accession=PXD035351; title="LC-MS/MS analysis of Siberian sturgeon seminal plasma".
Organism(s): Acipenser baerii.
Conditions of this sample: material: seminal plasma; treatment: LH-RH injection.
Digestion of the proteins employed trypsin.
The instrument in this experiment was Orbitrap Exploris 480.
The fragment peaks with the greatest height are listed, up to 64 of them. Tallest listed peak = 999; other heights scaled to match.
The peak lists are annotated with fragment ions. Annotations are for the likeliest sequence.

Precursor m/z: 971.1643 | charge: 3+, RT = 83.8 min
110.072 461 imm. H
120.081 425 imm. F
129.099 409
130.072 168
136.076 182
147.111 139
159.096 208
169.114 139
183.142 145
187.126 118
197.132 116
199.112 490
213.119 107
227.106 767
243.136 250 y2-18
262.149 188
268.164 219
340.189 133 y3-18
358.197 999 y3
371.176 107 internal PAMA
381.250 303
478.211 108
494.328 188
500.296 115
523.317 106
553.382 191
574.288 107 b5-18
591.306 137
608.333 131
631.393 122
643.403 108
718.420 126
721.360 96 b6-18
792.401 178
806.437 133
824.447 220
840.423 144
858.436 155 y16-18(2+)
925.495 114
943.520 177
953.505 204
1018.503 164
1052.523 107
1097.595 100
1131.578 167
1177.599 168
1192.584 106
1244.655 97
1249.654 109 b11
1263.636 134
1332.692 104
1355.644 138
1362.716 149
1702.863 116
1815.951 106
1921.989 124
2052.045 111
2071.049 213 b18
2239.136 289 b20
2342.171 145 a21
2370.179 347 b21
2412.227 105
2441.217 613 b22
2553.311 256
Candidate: ITFETFPDKVAIQLNDTHPAMAIPEL - good
Molecular formula: C133H207N31O40S
Calculated monoisotopic mass: 2910.4837 Da
Precursor mass error: -4.3 ppm
Explained intensity: 34%
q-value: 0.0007
Protein: Alpha-1,4 glucan phosphorylase (PYGL, A0AAD8CXU4)
Cleavage: one end was not made by the enzyme
Residues whose order the peaks leave open: I1-A11, I12-H18, P19-A20, P24-L26